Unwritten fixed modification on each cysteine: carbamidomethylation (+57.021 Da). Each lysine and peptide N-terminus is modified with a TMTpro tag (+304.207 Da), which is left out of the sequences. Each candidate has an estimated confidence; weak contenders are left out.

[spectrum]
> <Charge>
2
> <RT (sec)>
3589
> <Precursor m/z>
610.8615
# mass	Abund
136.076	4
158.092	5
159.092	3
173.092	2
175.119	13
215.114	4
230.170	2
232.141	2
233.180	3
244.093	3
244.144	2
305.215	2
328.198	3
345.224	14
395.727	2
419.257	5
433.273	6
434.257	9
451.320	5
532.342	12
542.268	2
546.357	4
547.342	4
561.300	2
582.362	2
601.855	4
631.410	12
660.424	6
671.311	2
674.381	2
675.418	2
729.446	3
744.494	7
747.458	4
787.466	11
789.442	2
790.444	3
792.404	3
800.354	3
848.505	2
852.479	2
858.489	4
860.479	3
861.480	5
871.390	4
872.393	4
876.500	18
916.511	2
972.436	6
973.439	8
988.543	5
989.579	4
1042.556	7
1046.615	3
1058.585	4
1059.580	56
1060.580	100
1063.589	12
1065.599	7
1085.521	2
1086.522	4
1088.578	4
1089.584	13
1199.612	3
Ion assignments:
175.119 y1
232.141 y2
345.224 y3
561.300 y5
674.381 y6
787.466 y7
434.257 b1
547.342 b2
660.424 b3
747.458 b4
876.500 b5
989.579 b6
158.092 y1-NH3
215.114 y2-NH3
328.198 y3-NH3
729.446 b4-H2O
858.489 b5-H2O
848.505 a5
601.855 parent-H2O²⁺
305.215 whole tag
Proposed sequence: EILSELGR
Confidence in the match: 99%
Mods: only the fixed ones
Elemental formula: C47[13C]7H94N12[15N]2O17
Monoisotopic mass: 1219.7097 Da
Precursor mass error: -1.0 ppm
Intensity explained: 25%
Bond coverage: 7 of 7
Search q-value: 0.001
Observed mass: 1219.708 Da

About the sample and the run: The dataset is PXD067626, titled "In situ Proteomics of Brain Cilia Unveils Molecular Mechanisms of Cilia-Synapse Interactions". The sample under study is from Mus musculus. Sample conditions: extract: streptavidin-enriched biotinylated proteins; fraction: fraction 4. The digest was prepared with trypsin. How were the ions fragmented? By HCD.